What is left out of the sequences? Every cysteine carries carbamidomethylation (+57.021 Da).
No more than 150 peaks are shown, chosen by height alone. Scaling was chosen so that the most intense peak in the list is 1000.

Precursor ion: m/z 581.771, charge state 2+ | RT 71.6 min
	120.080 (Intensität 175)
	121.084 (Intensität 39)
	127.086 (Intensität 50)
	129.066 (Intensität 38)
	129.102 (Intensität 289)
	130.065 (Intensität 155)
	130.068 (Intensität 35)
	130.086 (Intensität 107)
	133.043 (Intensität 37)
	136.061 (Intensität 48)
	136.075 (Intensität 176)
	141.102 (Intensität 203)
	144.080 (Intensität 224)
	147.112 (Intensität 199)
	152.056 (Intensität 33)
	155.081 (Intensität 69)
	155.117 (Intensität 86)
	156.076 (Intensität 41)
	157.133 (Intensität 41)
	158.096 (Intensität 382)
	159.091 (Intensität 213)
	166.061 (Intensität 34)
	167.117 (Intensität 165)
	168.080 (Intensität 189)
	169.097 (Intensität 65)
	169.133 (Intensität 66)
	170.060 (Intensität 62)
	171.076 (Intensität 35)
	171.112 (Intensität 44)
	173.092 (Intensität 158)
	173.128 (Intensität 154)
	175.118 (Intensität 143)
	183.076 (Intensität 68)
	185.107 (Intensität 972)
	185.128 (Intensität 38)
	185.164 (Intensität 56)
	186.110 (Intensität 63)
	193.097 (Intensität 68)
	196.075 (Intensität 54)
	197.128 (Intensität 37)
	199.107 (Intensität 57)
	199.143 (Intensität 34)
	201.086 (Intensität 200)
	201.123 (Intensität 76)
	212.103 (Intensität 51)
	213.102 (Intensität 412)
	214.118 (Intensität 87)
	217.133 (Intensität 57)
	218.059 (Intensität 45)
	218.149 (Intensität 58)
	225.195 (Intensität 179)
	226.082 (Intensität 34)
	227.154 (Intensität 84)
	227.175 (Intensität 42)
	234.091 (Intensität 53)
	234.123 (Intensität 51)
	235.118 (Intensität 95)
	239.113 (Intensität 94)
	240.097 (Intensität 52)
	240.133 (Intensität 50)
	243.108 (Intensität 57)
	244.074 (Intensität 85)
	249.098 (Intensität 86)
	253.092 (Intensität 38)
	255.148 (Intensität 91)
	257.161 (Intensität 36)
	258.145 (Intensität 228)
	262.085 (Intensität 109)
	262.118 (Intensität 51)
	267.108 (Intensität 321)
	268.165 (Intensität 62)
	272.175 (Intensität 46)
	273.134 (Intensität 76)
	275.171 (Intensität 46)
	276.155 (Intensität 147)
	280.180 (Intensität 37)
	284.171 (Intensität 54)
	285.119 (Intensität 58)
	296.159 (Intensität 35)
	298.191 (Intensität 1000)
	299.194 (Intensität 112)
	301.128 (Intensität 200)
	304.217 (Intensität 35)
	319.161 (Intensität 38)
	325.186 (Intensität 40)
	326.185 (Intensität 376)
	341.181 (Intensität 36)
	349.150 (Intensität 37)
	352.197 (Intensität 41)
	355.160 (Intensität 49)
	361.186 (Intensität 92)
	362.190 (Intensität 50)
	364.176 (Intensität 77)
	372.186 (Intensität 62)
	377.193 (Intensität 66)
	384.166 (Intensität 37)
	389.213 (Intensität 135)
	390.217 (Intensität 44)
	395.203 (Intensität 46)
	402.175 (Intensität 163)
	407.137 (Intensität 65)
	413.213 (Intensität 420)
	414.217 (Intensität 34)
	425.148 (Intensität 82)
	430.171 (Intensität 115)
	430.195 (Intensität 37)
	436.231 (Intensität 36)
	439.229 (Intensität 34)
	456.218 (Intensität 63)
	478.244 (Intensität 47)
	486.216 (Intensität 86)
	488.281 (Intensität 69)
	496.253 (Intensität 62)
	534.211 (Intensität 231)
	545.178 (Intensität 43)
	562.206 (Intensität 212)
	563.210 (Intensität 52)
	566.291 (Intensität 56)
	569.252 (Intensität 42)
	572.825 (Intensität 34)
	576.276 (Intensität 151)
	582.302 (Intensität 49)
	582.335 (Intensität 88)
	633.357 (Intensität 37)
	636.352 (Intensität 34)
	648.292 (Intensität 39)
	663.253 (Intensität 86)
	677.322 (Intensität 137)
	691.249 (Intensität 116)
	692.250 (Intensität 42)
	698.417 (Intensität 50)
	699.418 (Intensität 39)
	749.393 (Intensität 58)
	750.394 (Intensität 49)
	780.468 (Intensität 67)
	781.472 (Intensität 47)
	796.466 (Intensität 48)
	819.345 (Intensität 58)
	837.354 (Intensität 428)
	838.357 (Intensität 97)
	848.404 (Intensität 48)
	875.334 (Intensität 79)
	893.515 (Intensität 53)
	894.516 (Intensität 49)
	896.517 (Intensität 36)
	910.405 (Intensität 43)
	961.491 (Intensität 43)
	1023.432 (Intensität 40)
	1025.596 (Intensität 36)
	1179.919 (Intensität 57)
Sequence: (+26)-LWCTYHEK (medium, 80%); anything else (very low, 20%)
What each peak is:
  129.10 y1-H2O
  130.09 y1-NH3
  133.04 imm(C(cam))
  136.08 imm(Y)
  147.11 y1
  159.09 imm(W)
  258.15 y2-H2O
  276.16 y2
  298.19 a2
  299.19 a2 M+1
  326.19 b2
  384.17 int(TYH-H2O)
  395.20 y3-H2O
  402.18 int(TYH)
  407.14 int(CTY-H2O)
  413.21 y3
  414.22 y3 M+1
  425.15 int(CTY)
  430.17 int(YHE)
  486.22 b3
  562.21 int(CTYH)
  563.21 int(CTYH) M+1
  569.25 b4-H2O
  576.28 y4
  677.32 y5
  819.35 y6-H2O
  837.35 y6
  838.36 y6 M+1
  1023.43 y7

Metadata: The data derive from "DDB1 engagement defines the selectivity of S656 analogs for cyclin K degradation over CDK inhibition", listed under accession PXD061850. The sample originates from Homo sapiens. Conditions of this sample: strain: OCI-AML5; material: cells. The protease here was trypsin. Instrument: Q Exactive HF, HCD.